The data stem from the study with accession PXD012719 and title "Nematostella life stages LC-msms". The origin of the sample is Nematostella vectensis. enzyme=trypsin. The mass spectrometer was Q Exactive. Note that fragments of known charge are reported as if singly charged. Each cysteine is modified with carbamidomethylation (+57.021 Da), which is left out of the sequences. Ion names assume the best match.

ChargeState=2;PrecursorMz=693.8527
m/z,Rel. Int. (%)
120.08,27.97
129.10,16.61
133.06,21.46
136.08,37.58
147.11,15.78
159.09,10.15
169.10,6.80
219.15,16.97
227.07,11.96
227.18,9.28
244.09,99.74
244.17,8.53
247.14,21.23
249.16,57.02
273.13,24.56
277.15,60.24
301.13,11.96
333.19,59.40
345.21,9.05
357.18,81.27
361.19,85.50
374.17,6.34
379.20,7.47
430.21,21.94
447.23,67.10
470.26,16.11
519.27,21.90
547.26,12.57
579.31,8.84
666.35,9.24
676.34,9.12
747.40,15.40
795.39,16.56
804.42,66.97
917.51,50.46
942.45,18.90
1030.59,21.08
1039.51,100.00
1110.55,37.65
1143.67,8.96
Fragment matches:
120.08 → imm F
129.10 → y1-H2O
136.08 → imm Y
147.11 → y1
169.10 → internal AP
249.16 → a2
277.15 → b2
361.19 → y3-H2O
374.17 → internal PFE
379.20 → y3
547.26 → y10-NH3(2+)
579.31 → y5
666.35 → y6
795.39 → y7
942.45 → y8
1039.51 → y9
1110.55 → y10
Suggested sequence: LYAPFESTVTMK
Probability correct: 0.99
Alternatives: none in contention
PTMs: none
Formula: C64H99N13O19S
Monoisotopic mass: 1385.6901 Da
Mass error: +0.5 ppm
Matched intensity: 43%
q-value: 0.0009
Cleavage: one end was not made by the enzyme